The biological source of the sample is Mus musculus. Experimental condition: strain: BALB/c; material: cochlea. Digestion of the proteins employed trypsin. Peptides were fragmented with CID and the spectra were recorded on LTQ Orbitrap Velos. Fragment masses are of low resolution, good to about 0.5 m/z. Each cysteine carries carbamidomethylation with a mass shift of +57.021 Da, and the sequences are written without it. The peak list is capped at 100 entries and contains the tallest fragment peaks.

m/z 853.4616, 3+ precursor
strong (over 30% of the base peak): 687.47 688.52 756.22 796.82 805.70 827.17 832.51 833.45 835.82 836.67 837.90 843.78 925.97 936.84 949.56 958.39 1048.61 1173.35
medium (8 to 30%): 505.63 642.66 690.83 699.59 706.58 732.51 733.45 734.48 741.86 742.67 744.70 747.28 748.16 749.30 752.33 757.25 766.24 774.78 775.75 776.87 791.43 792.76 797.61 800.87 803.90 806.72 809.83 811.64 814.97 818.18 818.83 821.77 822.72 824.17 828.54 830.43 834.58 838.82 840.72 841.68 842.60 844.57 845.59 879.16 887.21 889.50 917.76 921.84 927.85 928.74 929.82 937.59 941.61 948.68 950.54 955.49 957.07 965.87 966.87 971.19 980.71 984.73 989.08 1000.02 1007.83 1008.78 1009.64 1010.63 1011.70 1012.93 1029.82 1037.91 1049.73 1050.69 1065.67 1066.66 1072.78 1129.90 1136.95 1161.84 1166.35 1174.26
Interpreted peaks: 687.47 y5 | 688.52 y5 isotope | 699.59 b14^2+ | 744.70 y12^2+ | 756.22 b15^2+ | 805.70 b16^2+ | 929.82 y16^2+ | 936.84 b18^2+ | 949.56 y7 | 950.54 y7 isotope | 958.39 b10 or y17^2+ | 1007.83 y18^2+ | 1048.61 y8 | 1049.73 y8 isotope | 1129.90 y20^2+ | 1161.84 y9 | 1173.35 y21^2+
Peptide: VNSDEVGGEALGRLLVVYPWTQR
Probability correct: 90%
Modifications: none | Monoisotopic mass: 2557.3289 Da | Precursor error: +13.3 ppm | Explained intensity: 33% | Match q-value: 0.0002 | Precursor neutral mass: 2557.363 Da | Order not fixed by the main ion series: V1-N2, D4-E5, V6-G7, G8-L11, G12-L14, V17-Y18, P19-R23